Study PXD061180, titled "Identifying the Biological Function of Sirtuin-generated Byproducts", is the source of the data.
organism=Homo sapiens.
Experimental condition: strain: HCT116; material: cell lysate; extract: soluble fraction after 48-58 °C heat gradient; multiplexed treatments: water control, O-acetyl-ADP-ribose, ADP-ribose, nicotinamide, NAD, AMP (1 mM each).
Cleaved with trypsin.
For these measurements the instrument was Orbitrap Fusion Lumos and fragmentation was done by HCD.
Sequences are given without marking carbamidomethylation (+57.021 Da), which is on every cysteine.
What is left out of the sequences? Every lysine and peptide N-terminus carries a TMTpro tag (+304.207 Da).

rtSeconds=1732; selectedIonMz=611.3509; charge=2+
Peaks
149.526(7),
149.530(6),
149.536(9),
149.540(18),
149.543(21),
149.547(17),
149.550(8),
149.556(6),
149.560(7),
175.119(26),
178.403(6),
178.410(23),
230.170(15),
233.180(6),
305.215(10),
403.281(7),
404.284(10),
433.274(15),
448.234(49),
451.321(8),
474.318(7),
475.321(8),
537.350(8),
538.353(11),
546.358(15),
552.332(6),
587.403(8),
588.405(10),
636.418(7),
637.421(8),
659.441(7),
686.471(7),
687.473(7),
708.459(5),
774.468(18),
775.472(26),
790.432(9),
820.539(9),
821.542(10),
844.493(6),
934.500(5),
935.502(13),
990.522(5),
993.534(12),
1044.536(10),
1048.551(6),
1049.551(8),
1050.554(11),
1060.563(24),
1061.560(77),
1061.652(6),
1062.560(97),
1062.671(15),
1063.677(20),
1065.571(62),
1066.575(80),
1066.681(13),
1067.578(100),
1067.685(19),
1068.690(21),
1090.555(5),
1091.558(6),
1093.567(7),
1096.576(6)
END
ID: QLIDCIR, probability 0.90
Share of listed intensity explained: 13%; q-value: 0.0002; Species: Homo sapiens; Neutral mass: 1220.687 Da
Fragment ions:
175.119 → y1 +R
448.234 → y3 +CI
433.274 → b1 +Q
546.358 → b2 +L
659.441 → b3 +I
774.468 → b4 +D
934.500 → b5 +C
305.215 → tag ion